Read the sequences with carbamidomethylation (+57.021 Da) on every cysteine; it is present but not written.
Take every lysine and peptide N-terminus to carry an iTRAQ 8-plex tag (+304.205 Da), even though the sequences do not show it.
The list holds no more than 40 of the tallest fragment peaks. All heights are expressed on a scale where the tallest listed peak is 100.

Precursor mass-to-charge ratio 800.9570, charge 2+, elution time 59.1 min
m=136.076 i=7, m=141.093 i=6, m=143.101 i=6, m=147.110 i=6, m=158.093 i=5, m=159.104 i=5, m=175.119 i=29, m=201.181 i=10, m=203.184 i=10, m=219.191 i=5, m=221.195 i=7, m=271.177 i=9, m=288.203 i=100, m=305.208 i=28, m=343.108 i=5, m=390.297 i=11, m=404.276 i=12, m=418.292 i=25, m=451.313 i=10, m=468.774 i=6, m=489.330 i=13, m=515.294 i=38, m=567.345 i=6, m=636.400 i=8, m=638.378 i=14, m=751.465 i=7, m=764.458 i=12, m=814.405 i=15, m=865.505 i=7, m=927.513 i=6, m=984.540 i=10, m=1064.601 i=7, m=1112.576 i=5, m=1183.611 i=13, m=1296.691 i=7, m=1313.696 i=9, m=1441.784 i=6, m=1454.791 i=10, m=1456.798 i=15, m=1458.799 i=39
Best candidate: IAFQYGITDLR (confident, 99%)
Molecular formula: C67[13C]7H117N18[15N]O20
Theoretical neutral mass: 1599.8927 Da
Error: +4.2 ppm
Bond coverage: 8 of 10
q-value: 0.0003
Peaks accounted for:
288.203 → y2
175.119 → y1
418.292 → b1
1183.611 → y10
489.330 → b2
764.458 → b4
390.297 → a1
984.540 → b6
271.177 → y2-NH3
1313.696 → b9
636.400 → b3
1296.691 → b9-NH3
136.076 → immonium Y
927.513 → b5
1112.576 → y9
158.093 → y1-NH3
Looks chimeric with: VYAINAAGVGPASLPSDPATAR, charge 3, m/z 801.44; its peaks: y5 515.294, b2 567.345, b3 638.378, b4 751.465, y8 814.405, b5 865.505, b8 1064.601

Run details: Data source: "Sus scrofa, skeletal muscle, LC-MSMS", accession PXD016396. The sample analysed here came from Sus scrofa domesticus. Conditions of this sample: run type: fraction series; strain: Duroc x Landrace x Large White crossbred; material: longissimus dorsi skeletal muscle; multiplexed diets: control (1.31% lysine), lysine deficiency (0.83% lysine), lysine rescue, pooled reference; fraction: 8. enzyme=trypsin. Spectra from Orbitrap Fusion, fragmentation method HCD.